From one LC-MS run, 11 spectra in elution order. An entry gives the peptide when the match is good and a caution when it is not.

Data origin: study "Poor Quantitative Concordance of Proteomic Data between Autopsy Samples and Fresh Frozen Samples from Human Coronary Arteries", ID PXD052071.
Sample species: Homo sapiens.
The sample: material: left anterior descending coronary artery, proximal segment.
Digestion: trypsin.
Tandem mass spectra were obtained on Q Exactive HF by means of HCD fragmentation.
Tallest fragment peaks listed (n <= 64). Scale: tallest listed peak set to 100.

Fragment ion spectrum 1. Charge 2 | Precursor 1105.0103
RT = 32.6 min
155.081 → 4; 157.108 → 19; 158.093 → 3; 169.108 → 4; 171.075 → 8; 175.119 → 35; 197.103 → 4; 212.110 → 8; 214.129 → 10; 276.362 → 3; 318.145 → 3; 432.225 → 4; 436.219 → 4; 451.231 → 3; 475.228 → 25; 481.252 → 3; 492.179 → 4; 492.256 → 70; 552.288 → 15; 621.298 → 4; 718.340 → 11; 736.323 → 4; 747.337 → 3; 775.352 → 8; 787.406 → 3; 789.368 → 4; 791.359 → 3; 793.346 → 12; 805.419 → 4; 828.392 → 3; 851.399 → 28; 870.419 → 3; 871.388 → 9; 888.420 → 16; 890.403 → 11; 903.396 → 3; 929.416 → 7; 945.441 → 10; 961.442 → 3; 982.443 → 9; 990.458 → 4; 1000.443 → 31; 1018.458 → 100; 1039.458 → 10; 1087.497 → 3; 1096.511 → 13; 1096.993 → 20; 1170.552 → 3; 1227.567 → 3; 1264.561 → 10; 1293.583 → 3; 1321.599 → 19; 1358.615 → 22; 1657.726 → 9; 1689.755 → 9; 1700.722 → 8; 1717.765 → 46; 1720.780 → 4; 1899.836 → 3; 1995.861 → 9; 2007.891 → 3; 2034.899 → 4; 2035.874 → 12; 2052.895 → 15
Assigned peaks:
y1: 175.119
y4: 492.256
y5: 621.298
y7: 791.359
y8: 888.420
y9: 945.441
y11: 1170.552
y12: 1227.567
y13: 1358.615
y16: 1657.726
y20: 1995.861
y21: 2052.895
b2: 214.129
b5: 481.252
b6: 552.288
b9: 851.399
b10: 982.443
b11: 1039.458
b13: 1264.561
b14: 1321.599
b18: 1717.765
b21: 2034.899
y1-H2O: 157.108
y1-NH3: 158.093
y4-NH3: 475.228
y8-H2O: 870.419
y8-NH3: 871.388
y21-NH3: 2035.874
b2-NH3: 197.103
b18-NH3: 1700.722
a18: 1689.755
internal-GP: 155.081
internal-P[Oxidation]G: 171.075
internal-P[Oxidation]GF: 318.145
Best match: RGPP[Oxidation]GAP[Oxidation]GEMGPQGPP[Oxidation]GEP[Oxidation]GFR
Confidence in the match: more likely than not, 70%

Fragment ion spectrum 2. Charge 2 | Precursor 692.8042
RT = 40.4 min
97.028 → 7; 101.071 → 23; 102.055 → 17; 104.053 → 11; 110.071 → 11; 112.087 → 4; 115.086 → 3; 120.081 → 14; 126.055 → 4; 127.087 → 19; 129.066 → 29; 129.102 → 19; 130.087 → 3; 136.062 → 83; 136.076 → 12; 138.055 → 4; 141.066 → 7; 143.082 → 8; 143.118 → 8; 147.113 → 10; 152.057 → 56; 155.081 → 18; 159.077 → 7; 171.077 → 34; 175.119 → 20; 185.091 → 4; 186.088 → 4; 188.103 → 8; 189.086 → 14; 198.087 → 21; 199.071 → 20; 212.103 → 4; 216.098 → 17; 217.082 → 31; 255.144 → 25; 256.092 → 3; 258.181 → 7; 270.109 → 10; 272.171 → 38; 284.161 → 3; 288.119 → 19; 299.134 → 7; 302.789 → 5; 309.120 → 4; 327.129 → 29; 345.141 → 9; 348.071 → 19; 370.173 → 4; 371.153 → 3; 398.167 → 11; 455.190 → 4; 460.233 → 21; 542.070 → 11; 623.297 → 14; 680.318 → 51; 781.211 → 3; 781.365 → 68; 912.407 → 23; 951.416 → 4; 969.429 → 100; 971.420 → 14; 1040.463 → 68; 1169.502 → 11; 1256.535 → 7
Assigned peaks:
y1: 175.119
y2: 272.171
y4: 460.233
y5: 623.297
y6: 680.318
y7: 781.365
y8: 912.407
y9: 969.429
y10: 1040.463
y11: 1169.502
y12: 1256.535
b2: 129.066
b3: 216.098
b4: 345.141
y2-NH3: 255.144
y9-H2O: 951.416
b3-H2O: 198.087
b4-H2O: 327.129
b5-H2O: 398.167
b6-H2O: 455.190
a2: 101.071
a3: 188.103
internal-AS-H2O: 141.066
internal-AS: 159.077
internal-SQ[Deamidated]-CO: 189.086
internal-SQ[Deamidated]-H2O: 199.071
internal-SQ[Deamidated]: 217.082
internal-ASQ[Deamidated]-H2O: 270.109
internal-ASQ[Deamidated]: 288.119
imm. M: 104.053
imm. R-NH3: 112.087
imm. Y: 136.076
Best match: GASQ[Deamidated]AGMTGYGMPR
Confidence in the match: almost certain, 99%
Modified residues: deamidation on Q4

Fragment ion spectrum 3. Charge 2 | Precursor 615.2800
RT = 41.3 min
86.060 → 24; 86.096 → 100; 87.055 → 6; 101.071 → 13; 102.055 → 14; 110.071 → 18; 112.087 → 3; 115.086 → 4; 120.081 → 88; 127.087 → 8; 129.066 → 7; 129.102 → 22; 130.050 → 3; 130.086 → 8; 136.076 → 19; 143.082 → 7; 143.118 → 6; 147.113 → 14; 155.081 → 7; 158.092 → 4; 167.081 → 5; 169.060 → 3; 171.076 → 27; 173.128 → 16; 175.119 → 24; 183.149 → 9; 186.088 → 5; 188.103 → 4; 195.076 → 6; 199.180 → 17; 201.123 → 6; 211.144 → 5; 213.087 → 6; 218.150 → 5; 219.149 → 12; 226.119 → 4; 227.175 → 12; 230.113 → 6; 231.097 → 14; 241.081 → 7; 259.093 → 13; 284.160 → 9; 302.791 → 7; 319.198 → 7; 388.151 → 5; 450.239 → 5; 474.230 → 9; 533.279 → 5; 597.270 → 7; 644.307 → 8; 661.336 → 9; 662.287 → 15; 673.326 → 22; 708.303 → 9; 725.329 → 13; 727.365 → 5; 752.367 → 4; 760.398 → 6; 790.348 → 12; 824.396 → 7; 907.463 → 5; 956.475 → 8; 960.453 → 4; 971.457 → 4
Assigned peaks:
y1: 147.113
y2: 218.150
y3: 319.198
y4: 450.239
y5: 597.270
y6: 725.329
y7: 824.396
y8: 971.457
b2: 259.093
y1-H2O: 129.102
y1-NH3: 130.086
y2-NH3: 201.123
y6-CH4SO: 661.336
y6-NH3: 708.303
y7-CH4SO: 760.398
b2-H2O: 241.081
b3-H2O: 388.151
a1: 102.055
a2: 231.097
imm. Q: 101.071
imm. F: 120.081
Best match: EEFVQM[Oxidation]MTAK
Confidence in the match: highly likely, 90%
Alternatives: EEFVQMM[Oxidation]TAK (less likely, 5%)
The site of the modification is ambiguous.
Modified residues: oxidation on M6; Protein match: Calmodulin-1 (CALM1, P0DP23); Cleavage: one end was not made by the enzyme

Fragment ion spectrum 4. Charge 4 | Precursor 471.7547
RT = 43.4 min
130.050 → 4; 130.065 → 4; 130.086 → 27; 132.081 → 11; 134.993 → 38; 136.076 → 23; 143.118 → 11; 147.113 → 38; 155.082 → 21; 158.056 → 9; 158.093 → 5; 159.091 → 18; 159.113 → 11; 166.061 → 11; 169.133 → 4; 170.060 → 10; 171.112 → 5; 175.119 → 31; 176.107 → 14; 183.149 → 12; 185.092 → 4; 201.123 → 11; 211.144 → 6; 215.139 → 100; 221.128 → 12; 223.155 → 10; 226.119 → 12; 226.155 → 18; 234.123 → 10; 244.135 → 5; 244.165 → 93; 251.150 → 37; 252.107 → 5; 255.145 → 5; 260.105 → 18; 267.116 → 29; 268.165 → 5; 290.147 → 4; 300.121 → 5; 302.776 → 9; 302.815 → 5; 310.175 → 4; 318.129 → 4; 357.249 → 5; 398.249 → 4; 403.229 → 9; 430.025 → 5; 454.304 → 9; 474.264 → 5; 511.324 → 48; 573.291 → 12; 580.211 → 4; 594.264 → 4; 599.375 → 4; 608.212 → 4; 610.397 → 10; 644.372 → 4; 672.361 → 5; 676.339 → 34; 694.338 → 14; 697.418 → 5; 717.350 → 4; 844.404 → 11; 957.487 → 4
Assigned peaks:
y1: 147.113
y2: 244.165
y3: 357.249
y4: 454.304
y5: 511.324
y6: 610.397
y7: 697.418
b2: 251.150
b7: 844.404
b8: 957.487
y1-NH3: 130.086
y2-H2O: 226.155
a2: 223.155
internal-GPL: 268.165
internal-TES-H2O: 300.121
internal-TES: 318.129
Best match: LHINHNN[Deamidated]LTESVGPLPK
Confidence in the match: less likely, 35%
Alternatives: LHINHN[Deamidated]NLTESVGPLPK (less likely, 30%); LHIN[Deamidated]HNNLTESVGPLPK (less likely, 25%)
Protein match: Lumican (LUM, P51884)

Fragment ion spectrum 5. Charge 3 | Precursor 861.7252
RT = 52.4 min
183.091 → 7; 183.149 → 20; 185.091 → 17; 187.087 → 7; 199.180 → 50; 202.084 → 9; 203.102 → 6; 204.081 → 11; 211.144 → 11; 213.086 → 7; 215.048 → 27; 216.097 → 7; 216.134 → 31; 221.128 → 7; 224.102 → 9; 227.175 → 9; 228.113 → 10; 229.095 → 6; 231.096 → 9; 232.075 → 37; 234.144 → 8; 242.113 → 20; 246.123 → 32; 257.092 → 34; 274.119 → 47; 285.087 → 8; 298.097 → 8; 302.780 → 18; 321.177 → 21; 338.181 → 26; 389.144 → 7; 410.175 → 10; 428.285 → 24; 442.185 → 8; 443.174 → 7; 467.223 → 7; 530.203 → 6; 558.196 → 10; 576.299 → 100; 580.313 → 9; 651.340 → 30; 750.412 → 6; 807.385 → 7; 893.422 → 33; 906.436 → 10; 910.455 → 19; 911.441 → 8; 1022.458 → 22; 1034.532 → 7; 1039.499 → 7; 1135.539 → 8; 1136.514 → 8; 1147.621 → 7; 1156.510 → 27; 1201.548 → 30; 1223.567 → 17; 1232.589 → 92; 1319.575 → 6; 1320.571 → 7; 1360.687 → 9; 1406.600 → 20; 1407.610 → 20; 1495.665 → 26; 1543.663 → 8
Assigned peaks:
y2: 234.144
y3: 321.177
y6: 576.299
y9: 893.422
y10: 1022.458
y11: 1135.539
y12: 1232.589
y13: 1360.687
b2: 274.119
y2-H2O: 216.134
b3-H2O: 442.185
b13-NH3: 1543.663
a2: 246.123
internal-SWD: 389.144
Best match: WSWDEDNTTSKPLESTEPSASSK selected as M+1
Confidence in the match: highly likely, 90%
Modified residues: none; Protein match: Versican core protein (VCAN, P13611)

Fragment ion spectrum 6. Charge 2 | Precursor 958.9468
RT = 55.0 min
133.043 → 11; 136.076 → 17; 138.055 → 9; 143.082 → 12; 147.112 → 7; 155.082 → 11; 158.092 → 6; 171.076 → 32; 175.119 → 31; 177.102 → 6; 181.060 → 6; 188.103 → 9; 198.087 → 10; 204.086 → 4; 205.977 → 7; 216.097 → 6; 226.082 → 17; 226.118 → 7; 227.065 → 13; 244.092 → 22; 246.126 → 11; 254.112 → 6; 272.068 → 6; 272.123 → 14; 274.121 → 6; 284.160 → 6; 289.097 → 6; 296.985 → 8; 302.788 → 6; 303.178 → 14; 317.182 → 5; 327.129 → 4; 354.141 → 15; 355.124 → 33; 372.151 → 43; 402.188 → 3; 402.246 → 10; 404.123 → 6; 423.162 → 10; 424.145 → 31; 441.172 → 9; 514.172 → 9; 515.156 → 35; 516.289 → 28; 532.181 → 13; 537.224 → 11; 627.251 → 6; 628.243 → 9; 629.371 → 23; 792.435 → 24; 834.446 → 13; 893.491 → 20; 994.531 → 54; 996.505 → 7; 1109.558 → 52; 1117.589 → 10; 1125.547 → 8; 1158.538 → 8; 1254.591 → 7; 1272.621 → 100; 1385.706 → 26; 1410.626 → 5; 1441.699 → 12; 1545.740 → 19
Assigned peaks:
y1: 175.119
y2: 303.178
y3: 402.246
y4: 516.289
y5: 629.371
y6: 792.435
y7: 893.491
y8: 994.531
y9: 1109.558
y10: 1272.621
y11: 1385.706
y12: 1545.740
b2: 244.092
b3: 372.151
b4: 532.181
y1-NH3: 158.092
b2-H2O: 226.082
b2-NH3: 227.065
b3-H2O: 354.141
b3-NH3: 355.124
b4-H2O: 514.172
b4-NH3: 515.156
b5-H2O: 627.251
b5-NH3: 628.243
a2: 216.097
internal-C[Carbamidomethyl]I-CO: 246.126
internal-C[Carbamidomethyl]I: 274.121
internal-QC[Carbamidomethyl]: 289.097
internal-DQC[Carbamidomethyl]: 404.123
imm. C(cam): 133.043
imm. Y: 136.076
Best match: QDQC[Carbamidomethyl]IYN[Deamidated]TTYLNVQR
Confidence in the match: almost certain, 99%
Modified residues: carbamidomethylation on C4 and deamidation on N7; Protein match: Alpha-1-acid glycoprotein 1 (ORM1, P02763)

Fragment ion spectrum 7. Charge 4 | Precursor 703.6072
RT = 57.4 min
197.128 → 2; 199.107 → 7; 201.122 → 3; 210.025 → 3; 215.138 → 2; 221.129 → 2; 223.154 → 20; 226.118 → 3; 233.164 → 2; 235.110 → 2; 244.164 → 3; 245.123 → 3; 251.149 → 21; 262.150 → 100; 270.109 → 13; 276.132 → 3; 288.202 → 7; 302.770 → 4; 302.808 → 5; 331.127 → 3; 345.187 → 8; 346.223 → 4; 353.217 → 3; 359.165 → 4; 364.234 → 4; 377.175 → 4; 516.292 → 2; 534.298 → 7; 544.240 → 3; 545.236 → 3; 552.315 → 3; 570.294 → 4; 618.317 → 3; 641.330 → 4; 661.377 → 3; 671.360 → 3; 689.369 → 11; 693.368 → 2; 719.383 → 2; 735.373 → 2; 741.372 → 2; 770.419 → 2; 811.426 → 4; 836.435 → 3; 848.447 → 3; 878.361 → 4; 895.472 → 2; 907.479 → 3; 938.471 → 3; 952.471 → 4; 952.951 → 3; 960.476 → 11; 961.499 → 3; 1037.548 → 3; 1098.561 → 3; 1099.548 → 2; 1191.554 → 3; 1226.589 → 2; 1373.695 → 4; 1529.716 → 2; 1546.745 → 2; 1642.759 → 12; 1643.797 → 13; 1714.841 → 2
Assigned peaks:
y2: 262.150
y3: 377.175
y17 2+: 952.471
b2: 251.149
b3: 364.234
b5: 552.315
b6: 689.369
b6 2+: 345.187
b7: 836.435
b8: 907.479
y2-NH3: 245.123
y3-H2O: 359.165
y6-NH3: 741.372
y13-H2O 2+: 735.373
b3-H2O: 346.223
b5-H2O: 534.298
b6-H2O: 671.360
a2: 223.154
a6: 661.377
internal-IS: 201.122
internal-PQ: 226.118
internal-PGD: 270.109
internal-FQ: 276.132
internal-PGDFQ: 545.236
Best match: HLISTHFAPGDFQGFALVNPQRN[Deamidated]SR selected as M+1
Confidence in the match: highly likely, 85%
Modified residues: deamidation on N23; Protein match: Basement membrane-specific heparan sulfate proteoglycan core protein (HSPG2, P98160)

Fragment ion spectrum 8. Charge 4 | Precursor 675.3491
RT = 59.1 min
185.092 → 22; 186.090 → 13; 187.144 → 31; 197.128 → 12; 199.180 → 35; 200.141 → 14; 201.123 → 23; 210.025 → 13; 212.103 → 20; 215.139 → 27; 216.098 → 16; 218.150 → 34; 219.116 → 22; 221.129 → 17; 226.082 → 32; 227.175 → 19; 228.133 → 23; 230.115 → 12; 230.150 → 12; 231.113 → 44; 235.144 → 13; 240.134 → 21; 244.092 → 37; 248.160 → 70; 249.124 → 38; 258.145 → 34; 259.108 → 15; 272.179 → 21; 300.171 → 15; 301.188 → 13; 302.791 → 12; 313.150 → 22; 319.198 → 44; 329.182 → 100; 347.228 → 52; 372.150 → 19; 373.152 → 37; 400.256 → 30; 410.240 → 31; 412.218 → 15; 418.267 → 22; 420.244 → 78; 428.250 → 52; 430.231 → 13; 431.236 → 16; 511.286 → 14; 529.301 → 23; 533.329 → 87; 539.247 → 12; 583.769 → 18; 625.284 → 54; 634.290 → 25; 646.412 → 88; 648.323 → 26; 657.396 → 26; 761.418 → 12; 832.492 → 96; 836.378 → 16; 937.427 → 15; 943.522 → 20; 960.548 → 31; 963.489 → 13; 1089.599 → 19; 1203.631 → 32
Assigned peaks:
y2: 218.150
y3: 319.198
y4: 420.244
y5: 533.329
y6: 646.412
y7: 832.492
y8: 960.548
y9: 1089.599
y10: 1203.631
b7: 836.378
b8: 937.427
b8 3+: 313.150
b11 2+: 583.769
b12 2+: 634.290
y2-H2O: 200.141
y2-NH3: 201.123
y3-H2O: 301.188
y8-NH3: 943.522
b10-H2O 2+: 539.247
b12-H2O 2+: 625.284
a2: 219.116
internal-TGA-H2O: 212.103
internal-TGA: 230.115
internal-NEQ: 372.150
Best match: M[Oxidation]VSHHN[Deamidated]LTTGATLINEQWLLTTAK selected as M+2
Confidence in the match: highly likely, 90%
Modified residues: oxidation on M1 and deamidation on N6

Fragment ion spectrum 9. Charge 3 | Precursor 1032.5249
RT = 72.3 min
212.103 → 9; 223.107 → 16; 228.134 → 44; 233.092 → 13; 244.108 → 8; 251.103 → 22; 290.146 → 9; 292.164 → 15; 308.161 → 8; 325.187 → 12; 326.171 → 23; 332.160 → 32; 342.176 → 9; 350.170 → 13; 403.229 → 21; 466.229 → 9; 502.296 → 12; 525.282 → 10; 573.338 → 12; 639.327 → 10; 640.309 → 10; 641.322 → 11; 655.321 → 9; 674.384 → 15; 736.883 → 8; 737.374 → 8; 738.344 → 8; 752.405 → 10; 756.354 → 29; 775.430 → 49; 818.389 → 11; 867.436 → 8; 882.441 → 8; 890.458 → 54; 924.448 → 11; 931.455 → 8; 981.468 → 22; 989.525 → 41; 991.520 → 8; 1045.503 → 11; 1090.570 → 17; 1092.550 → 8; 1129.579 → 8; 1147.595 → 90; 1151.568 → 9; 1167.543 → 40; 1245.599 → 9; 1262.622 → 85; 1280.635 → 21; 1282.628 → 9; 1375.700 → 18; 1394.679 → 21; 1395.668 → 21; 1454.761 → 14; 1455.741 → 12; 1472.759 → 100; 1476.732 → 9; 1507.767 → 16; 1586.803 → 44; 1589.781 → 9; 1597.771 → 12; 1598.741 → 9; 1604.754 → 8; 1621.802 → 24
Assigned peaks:
y2: 290.146
y3: 403.229
y4: 502.296
y5: 573.338
y6: 674.384
y7: 775.430
y8: 890.458
y9: 989.525
y10: 1090.570
y11: 1147.595
y12: 1262.622
y13: 1375.700
y14: 1472.759
y14 2+: 736.883
y15: 1586.803
b2: 251.103
b3: 350.170
b5: 641.322
b6: 756.354
b8: 924.448
b9: 981.468
b10: 1167.543
b11: 1280.635
b12: 1394.679
b13: 1507.767
b14: 1621.802
y11-H2O: 1129.579
y12-NH3: 1245.599
y14-H2O: 1454.761
y14-NH3: 1455.741
b2-H2O: 233.092
b3-H2O: 332.160
b6-H2O: 738.344
b21-NH3 2+: 1151.568
a2: 223.107
internal-NP: 212.103
internal-LN: 228.134
internal-GW: 244.108
internal-YK: 292.164
internal-INP: 325.187
internal-PIN[Deamidated]: 326.171
internal-NIN: 342.176
internal-PAGWL: 525.282
internal-PAGWLN: 639.327
Best match: YSVYKDPAGWLNINPIN[Deamidated]GTVDTTAVLDR selected as M+2
Confidence in the match: highly likely, 90%
Modified residues: deamidation on N17; Protein match: Cadherin-13 (CDH13, P55290)

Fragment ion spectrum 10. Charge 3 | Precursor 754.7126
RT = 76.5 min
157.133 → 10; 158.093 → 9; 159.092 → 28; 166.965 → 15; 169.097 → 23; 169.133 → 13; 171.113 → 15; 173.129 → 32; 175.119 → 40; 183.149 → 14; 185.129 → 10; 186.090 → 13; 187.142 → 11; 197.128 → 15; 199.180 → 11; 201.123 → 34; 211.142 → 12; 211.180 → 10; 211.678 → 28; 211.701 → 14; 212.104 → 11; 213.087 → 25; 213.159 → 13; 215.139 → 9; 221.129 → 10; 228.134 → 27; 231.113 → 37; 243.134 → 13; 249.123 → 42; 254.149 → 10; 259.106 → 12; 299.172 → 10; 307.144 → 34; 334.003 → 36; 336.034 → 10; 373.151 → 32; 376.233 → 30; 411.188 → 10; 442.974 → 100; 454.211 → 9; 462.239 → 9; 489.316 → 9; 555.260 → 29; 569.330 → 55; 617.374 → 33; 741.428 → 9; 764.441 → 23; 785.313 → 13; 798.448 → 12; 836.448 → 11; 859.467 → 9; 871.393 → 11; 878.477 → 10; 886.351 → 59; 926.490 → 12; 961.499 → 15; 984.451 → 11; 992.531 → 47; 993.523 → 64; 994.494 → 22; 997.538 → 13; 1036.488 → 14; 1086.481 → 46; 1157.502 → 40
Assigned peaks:
y2: 307.144
y3: 454.211
y4: 555.260
y6: 785.313
y7: 886.351
y9: 1086.481
y10: 1157.502
b3: 376.233
b4: 489.316
b5: 617.374
b6: 764.441
b7: 878.477
b8: 992.531
a2: 211.180
internal-NIA: 299.172
Best match: [Delta:H(2)C(2)]-VIHLQFNNIASITDDTFC[Carbamidomethyl]K
Confidence in the match: about even, 50%

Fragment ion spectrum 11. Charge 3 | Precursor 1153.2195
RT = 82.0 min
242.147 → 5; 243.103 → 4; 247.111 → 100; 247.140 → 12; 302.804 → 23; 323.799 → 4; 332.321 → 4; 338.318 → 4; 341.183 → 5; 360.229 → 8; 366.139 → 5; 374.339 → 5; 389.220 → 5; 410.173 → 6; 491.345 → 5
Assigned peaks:
y2: 247.111
y3: 410.173
b2: 247.140
b3: 360.229
internal-FLQ: 389.220
Best match: VFLQMPSEQAAGLYAGQYVHSSFSGYLLYPM selected as M+3
Confidence in the match: less likely, 30%
Alternatives: VFLQ[Deamidated]MPSEQAAGLYAGQYVHSSFSGYLLYPM selected as M+2 (less likely, 10%); VFLQMPSEQAAGLYAGQ[Deamidated]YVHSSFSGYLLYPM selected as M+2 (less likely, 10%); VFLQMPSEQ[Deamidated]AAGLYAGQYVHSSFSGYLLYPM selected as M+2 (less likely, 10%)
The 1 Da shift has two readings: isotope or deamidation.